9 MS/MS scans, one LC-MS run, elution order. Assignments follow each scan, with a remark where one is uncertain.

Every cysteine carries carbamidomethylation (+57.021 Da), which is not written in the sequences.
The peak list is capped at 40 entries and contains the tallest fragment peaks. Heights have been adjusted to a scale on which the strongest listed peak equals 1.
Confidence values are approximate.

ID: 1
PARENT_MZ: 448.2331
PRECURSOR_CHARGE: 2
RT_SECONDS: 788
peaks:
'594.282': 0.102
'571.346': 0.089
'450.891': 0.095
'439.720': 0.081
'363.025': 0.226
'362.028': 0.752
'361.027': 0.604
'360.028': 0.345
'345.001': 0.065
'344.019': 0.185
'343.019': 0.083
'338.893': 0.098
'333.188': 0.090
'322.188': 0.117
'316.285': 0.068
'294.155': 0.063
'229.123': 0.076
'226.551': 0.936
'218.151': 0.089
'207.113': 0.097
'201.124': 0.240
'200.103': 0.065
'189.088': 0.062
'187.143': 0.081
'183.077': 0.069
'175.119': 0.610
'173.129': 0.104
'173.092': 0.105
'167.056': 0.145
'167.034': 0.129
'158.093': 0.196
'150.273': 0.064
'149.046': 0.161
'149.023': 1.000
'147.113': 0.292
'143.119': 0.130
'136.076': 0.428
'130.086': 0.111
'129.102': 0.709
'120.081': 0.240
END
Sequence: unassigned

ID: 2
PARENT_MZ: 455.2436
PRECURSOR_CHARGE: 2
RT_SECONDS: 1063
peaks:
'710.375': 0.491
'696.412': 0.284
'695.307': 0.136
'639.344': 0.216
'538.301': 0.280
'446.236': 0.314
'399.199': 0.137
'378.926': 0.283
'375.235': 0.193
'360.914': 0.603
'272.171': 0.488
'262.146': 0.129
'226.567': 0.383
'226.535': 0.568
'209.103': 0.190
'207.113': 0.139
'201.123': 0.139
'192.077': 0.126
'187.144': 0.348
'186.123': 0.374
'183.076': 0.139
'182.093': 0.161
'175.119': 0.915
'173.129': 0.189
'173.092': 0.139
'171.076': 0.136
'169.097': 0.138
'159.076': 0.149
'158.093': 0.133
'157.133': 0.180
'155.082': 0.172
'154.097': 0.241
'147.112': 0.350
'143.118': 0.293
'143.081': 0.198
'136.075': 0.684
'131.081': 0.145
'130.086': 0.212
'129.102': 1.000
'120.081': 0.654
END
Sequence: QAATYISR, probability 0.95
Identified fragments: {"y(1)": 175.12, "Y immonium": 136.08, "y(6)": 710.38, "precursor-H2O++": 446.24, "y(4)": 538.30, "y(5)": 639.34, "y(3)": 375.24, "b(2)-H2O": 182.09, "b(2)-NH3": 183.08, "y(1)-NH3": 158.09, "y(2)": 262.15}

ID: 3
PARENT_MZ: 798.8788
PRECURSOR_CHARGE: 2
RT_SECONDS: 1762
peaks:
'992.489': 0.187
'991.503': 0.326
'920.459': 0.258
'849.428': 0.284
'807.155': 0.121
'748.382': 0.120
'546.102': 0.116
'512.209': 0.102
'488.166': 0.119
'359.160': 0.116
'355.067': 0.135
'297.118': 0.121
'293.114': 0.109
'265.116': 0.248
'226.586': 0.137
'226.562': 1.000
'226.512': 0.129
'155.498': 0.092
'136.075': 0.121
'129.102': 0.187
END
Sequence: no peptide assigned

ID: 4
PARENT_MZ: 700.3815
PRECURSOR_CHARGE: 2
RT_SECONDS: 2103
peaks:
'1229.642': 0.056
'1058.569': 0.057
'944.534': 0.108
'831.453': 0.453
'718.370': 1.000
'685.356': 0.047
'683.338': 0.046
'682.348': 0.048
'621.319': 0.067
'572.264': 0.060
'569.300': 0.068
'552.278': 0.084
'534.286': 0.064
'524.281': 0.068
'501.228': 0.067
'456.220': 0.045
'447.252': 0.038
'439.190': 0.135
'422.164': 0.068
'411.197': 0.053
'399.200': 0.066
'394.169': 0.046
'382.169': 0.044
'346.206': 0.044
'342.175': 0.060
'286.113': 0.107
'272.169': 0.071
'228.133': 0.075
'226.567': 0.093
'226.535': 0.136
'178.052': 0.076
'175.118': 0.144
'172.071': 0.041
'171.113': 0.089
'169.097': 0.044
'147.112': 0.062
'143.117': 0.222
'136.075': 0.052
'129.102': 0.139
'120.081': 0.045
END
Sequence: AAAQNIVPTSTGAAK, probability 0.98
Identified fragments: {"y(9)": 831.45, "y(1)-H2O": 129.10, "b(5)-NH3": 439.19, "y(10)": 944.53, "b(6)-NH3": 552.28, "b(6)": 569.30, "y(6)": 534.29, "y(1)": 147.11, "b(4)": 342.18, "y(11)": 1058.57, "b(5)": 456.22, "y(4)": 346.21, "y(5)": 447.25}

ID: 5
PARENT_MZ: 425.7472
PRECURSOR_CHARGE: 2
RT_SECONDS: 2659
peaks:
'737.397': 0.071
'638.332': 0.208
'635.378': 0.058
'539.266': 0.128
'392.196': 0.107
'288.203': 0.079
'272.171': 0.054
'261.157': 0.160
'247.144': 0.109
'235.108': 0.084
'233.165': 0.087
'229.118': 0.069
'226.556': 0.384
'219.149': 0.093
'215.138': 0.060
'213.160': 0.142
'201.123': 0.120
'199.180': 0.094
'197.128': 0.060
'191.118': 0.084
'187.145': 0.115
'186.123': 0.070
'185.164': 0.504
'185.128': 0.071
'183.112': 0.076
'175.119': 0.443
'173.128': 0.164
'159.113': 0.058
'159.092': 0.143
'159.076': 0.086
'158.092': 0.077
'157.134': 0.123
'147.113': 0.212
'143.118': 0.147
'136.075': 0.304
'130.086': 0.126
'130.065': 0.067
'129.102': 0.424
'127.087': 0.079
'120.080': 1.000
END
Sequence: LVVFMNK, probability 0.95
Identified fragments: {"F immonium": 120.08, "a(2)": 185.16, "y(1)-H2O": 129.10, "y(1)": 147.11, "y(5)": 638.33, "y(2)": 261.16, "b(2)": 213.16, "y(4)": 539.27, "y(1)-NH3": 130.09, "internal VF": 247.14, "y(3)": 392.20, "internal VF-CO": 219.15, "y(6)": 737.40}

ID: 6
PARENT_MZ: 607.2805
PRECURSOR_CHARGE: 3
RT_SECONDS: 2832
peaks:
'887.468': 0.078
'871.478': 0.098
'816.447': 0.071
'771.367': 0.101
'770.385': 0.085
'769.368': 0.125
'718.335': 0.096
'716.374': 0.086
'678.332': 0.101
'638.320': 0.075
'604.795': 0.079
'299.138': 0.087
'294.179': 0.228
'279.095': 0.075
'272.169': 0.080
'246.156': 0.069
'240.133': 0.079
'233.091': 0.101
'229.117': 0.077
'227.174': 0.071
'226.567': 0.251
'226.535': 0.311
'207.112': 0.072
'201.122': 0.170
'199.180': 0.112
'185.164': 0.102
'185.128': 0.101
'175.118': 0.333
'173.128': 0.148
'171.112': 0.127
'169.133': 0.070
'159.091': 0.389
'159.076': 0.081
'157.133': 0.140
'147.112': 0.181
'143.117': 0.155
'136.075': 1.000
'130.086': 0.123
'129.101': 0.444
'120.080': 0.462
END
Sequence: YDWFNDEKNKADFK, probability 0.90
Identified fragments: {"Y immonium": 136.08, "F immonium": 120.08, "y(1)-H2O": 129.10, "W immonium": 159.09, "y(2)": 294.18, "y(1)": 147.11, "y(1)-NH3": 130.09, "y(12)++": 771.37, "y(11)++": 678.33, "y(10)++": 604.80, "b(2)": 279.10}

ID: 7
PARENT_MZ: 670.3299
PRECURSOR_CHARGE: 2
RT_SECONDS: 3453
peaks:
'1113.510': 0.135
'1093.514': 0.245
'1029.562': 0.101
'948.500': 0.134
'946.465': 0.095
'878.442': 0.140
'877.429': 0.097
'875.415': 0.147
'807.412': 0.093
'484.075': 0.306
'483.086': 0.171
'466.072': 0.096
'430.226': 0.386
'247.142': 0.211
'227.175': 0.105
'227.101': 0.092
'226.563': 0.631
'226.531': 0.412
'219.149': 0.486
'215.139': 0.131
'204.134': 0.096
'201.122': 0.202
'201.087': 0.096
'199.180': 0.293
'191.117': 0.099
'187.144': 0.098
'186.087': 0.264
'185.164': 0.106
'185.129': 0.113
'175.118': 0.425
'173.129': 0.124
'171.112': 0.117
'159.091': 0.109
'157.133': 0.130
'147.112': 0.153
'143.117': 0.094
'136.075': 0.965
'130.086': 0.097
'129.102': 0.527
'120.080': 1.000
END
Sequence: FVFAEDDGQLAK, probability 0.80
Identified fragments: {"F immonium": 120.08, "y(1)-H2O": 129.10, "a(2)": 219.15, "y(10)": 1093.51, "b(2)": 247.14, "y(2)-NH3": 201.12, "y(1)": 147.11, "y(8)": 875.42, "y(1)-NH3": 130.09, "y(9)": 946.47}

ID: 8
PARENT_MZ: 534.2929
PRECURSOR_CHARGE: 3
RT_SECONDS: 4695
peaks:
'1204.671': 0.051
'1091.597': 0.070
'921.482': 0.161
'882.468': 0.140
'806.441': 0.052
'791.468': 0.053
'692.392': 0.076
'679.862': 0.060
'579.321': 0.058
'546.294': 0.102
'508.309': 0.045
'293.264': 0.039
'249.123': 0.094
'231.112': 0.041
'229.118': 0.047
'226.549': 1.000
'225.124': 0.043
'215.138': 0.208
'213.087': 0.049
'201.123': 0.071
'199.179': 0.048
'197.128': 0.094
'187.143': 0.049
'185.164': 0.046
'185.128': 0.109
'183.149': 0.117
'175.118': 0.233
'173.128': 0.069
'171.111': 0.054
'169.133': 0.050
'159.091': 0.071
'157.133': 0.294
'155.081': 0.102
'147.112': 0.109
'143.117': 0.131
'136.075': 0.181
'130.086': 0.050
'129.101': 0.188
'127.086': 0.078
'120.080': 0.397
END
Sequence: ELGPLGIDEFLNKR, probability 0.75
Identified fragments: {"F immonium": 120.08, "y(1)": 175.12, "a(2)": 215.14, "y(7)": 921.48, "y(9)++": 546.29, "y(9)": 1091.60, "y(12)++": 679.86, "y(6)": 806.44, "y(10)": 1204.67, "b(2)-H2O": 225.12}

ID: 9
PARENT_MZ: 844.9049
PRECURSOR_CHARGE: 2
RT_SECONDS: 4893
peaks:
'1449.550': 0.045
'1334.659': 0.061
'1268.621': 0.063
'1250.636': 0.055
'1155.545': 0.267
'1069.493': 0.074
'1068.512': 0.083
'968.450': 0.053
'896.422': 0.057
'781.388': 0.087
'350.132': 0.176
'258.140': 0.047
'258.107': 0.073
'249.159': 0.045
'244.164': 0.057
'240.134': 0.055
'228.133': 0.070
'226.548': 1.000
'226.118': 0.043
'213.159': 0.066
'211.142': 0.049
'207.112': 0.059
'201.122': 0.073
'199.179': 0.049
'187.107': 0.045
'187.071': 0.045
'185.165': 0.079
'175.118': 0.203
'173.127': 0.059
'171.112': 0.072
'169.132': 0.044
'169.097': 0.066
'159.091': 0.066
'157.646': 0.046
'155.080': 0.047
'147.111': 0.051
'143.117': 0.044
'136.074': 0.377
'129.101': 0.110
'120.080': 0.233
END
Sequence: YADALSTADNIMTFR, probability 0.95
Identified fragments: {"Y immonium": 136.07, "y(10)": 1155.55, "F immonium": 120.08, "y(1)": 175.12, "b(3)": 350.13, "y(9)": 1068.51, "internal ADA": 258.11, "y(11)": 1268.62, "a(2)": 207.11, "y(7)": 896.42}

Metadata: Sample details: material: tomb wall material. Peptides were generated by digestion with trypsin. The data come from Orbitrap Exploris 480.